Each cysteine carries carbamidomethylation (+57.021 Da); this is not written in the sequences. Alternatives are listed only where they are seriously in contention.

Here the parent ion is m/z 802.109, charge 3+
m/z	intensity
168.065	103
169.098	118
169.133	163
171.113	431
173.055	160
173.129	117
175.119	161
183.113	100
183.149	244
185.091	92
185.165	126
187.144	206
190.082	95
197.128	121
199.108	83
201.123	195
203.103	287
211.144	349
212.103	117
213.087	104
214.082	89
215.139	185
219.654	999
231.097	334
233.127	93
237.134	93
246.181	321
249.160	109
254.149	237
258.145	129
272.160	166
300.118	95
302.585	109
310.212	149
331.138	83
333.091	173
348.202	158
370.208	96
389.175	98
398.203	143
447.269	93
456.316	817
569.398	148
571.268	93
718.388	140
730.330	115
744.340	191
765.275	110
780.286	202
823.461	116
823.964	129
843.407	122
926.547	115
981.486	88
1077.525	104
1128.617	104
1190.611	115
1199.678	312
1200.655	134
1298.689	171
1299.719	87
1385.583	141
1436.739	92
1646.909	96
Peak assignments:
- 456.316: y4
- 171.113: b2
- 246.181: y2
- 1199.678: y11
- 254.149: b3-H2O
- 272.160: b3
- 348.202: int(PLH)
- 310.212: int(PIV)
- 569.398: y5
- 718.388: y13²⁺
- 258.145: int(SGL)
- 823.964: y15²⁺ M+1
- 823.461: y15²⁺
- 1128.617: y10
- 447.269: int(PLHV)
Proposed sequence: AVTESGLTPLHVASFMGHLPIVK (confidence 90%)
Calculated monoisotopic mass: 2403.2984 Da | Matched intensity: 31% | Neutral mass: 2403.305 Da | Peptide ends: one end was not made by the enzyme | Residues whose order the peaks leave open: A1-V2, E4-T8, P9-L10, H11-V12, S14-H18, P20-I21, V22-K23

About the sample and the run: The enzyme used for digestion was trypsin. Peptides were fragmented with HCD and the spectra were recorded on Q Exactive HF.